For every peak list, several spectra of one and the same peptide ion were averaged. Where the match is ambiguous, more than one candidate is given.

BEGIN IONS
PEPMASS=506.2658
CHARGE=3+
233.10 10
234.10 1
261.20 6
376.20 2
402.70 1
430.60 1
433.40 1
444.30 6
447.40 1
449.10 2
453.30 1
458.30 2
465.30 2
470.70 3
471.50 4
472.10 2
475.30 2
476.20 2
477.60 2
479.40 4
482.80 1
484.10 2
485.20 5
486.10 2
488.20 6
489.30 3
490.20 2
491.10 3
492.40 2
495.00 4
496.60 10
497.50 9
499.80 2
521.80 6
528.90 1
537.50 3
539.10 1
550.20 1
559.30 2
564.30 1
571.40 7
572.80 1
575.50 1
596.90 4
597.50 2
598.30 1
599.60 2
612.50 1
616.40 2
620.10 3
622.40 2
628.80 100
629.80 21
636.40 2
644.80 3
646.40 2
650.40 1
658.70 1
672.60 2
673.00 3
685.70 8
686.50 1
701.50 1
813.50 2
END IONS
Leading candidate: FLDVTHM(ox)NVPLSK
How sure: 99%
Mods: oxidation on M7
Protein: Pre-rRNA-processing protein rix1 (rix1, P87243)
Location: 400-412
Protein's organism: Schizosaccharomyces pombe
Residues the ladder does not order: F1-L2, H6-V9, P10-K13
Fragment annotation:
444.30 y4
471.50 y8++
521.80 y9++
571.40 y10++
628.80 y11++
261.20 b2
376.20 b3
475.30 b4
537.50 b9++
233.10 a2

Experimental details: Derived from Schizosaccharomyces pombe. Fragmentation was done with CID. Fragment m/z values are accurate only to about 0.5.